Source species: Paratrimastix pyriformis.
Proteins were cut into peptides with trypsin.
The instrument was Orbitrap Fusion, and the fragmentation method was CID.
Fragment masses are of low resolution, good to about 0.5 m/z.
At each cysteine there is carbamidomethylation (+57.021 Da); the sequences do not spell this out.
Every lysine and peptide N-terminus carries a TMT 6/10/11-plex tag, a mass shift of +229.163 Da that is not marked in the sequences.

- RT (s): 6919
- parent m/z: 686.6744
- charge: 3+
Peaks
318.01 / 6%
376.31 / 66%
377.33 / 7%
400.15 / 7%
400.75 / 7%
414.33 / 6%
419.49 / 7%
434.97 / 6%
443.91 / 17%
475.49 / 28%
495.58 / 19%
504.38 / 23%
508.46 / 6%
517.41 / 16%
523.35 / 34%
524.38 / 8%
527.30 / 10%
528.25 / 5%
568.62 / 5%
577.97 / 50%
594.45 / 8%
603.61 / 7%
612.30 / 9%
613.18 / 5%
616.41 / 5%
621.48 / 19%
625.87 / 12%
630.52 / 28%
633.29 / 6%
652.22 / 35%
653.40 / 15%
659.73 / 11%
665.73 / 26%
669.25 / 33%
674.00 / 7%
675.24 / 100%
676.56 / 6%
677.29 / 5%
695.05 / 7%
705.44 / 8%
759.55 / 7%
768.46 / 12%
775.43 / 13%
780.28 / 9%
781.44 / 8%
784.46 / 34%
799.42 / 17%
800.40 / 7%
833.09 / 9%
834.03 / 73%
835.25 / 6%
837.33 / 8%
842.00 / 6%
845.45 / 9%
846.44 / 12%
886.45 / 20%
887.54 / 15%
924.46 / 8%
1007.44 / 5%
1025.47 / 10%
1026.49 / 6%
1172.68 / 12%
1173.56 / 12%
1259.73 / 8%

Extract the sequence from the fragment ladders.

At charge 3+, a precursor m/z of 686.6744 gives a neutral mass of 2057.001 Da.

y ladder, read from the C-terminal end, beginning with water plus a proton (19.018):
y1 376.31: +357.29 = K(+229.16)
y2 523.35: +147.04 = a mass that would fit F, or M(+15.99)
y3 652.22: +128.87 = E
y4 799.42: +147.20 = F
y5 886.45: +87.03 = S
From the end of the y ladder to the whole peptide (MH+): 1171.56 = an unresolved gap

Reading the b ions from the N-terminus, with a proton (1.007) as the start:
b ion 633.29: +632.28 = an unresolved gap
b ion 780.28: +146.99 = F
b ion 837.33: +57.05 = G
b ion 924.46: +87.13 = S
b ion 1025.47: +101.01 = T
b ion 1172.68: +147.21 = F
b ion 1259.73: +87.05 = S

Putting the steps together: <632.28>FGSTFSFE<147.04>K. This is not a full sequence.

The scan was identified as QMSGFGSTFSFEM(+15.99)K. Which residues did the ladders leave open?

(+229.16)-QMSG accounts for the 632.28 gap (calc. 632.315).
M(+15.99) accounts for the 147.04 gap (calc. 147.035).
Whole peptide: calculated 2057.000 Da, measured 2057.001.

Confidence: secure, 99%
Annotation:
- y1, 376.31
- y1 M+1, 377.33
- y4^2, 400.15
- y5^2, 443.91
- b8-H2O^2, 504.38
- y6^2, 517.41
- y2, 523.35
- y2 M+1, 524.38
- b9-H2O^2, 577.97
- b4-NH3, 616.41
- b10-H2O^2, 621.48
- b10^2, 630.52
- b4, 633.29
- y3, 652.22
- y3 M+1, 653.40
- b12-H2O^2, 759.55
- b12^2, 768.46
- b5, 780.28
- y4, 799.42
- y4 M+1, 800.40
- b13-H2O^2, 833.09
- b6, 837.33
- y5, 886.45
- b7, 924.46
- b8, 1025.47
- b8 M+1, 1026.49
- b9, 1172.68
- b10, 1259.73